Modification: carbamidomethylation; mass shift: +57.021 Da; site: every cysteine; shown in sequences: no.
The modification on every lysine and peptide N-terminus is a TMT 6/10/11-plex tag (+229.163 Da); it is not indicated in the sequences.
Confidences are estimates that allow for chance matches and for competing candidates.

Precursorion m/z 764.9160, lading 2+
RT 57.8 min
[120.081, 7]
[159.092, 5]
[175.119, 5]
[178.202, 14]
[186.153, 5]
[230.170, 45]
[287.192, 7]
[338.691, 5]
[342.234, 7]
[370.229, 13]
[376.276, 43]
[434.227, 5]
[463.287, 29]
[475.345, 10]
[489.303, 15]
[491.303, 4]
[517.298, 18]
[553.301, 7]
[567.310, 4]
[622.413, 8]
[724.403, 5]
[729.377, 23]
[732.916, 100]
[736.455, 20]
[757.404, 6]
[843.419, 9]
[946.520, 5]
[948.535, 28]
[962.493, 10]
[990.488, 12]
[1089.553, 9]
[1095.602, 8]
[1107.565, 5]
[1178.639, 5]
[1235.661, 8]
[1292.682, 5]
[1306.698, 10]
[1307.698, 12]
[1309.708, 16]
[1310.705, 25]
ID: GM[Oxidation]FPDNFVK (confidence 99%)
Modifications: oxidation on M2
Elemental formula: C65[13C]8H111N13[15N]2O18S
Calculated monoisotopic mass: 1527.8161 Da
Mass error: +0.9 ppm
Intensity explained: 65%
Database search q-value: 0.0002
Taxon: Mus musculus
Neutral mass: 1527.817 Da
Fragment annotation:
376.28 y1
475.35 y2
622.41 y3
736.46 y4
948.54 y6
1095.60 y7
287.19 b1
434.23 b2
1178.64 y8-64
370.23 b2-64
517.30 b3-64
729.38 b5-64
843.42 b6-64
990.49 b7-64
1089.55 b8-64
553.30 a3
732.92 prec-64^2
120.08 Imm-F
230.17 tag ion

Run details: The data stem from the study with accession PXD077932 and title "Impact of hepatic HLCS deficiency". Taxon: Mus musculus. Recorded for this sample: run type: fraction series; material: liver; genotype: Hlcs floxed; time: 24 h fasted; tmt mix: eGFP-injected control and iCre-injected Hlcs liver knockout; fraction: 6. Protease: trypsin. For these measurements the instrument was Orbitrap Fusion Lumos and fragmentation was done by HCD.